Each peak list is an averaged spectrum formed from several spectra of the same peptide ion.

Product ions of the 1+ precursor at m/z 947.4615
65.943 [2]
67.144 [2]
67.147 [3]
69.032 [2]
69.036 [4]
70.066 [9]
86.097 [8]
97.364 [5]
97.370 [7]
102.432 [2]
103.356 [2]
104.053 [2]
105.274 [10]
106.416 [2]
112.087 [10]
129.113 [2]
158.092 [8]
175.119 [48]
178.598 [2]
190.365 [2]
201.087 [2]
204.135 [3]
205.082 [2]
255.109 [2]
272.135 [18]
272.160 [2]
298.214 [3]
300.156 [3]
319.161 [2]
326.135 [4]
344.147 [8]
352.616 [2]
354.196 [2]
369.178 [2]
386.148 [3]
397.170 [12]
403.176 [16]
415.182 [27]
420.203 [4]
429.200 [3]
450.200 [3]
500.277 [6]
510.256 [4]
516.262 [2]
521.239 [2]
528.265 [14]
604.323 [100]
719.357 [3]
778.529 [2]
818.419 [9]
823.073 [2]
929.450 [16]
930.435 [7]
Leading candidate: EVDAIMNR (99%)
Mods: none
Calculated mass: 946.4542 Da
Intensity explained: 68%
Protein's organism: Escherichia coli
Residues whose order the peaks leave open: M6-N7
Identified fragments: 175.119 -> y1, 420.203 -> y3, 604.323 -> y5, 719.357 -> y6, 818.419 -> y7, 344.147 -> b3, 415.182 -> b4, 528.265 -> b5, 516.262 -> y4-NH3, 397.170 -> b4-H2O, 510.256 -> b5-H2O, 500.277 -> a5, 929.450 -> precursor-H2O, 930.435 -> precursor-NH3, 300.156 -> internal DAI, 86.097 -> imm(L/I), 104.053 -> imm(M), 112.087 -> imm(R-NH3), 129.113 -> imm(R)

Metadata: Sampled organism(s): Escherichia coli. Method used for fragmentation: HCD.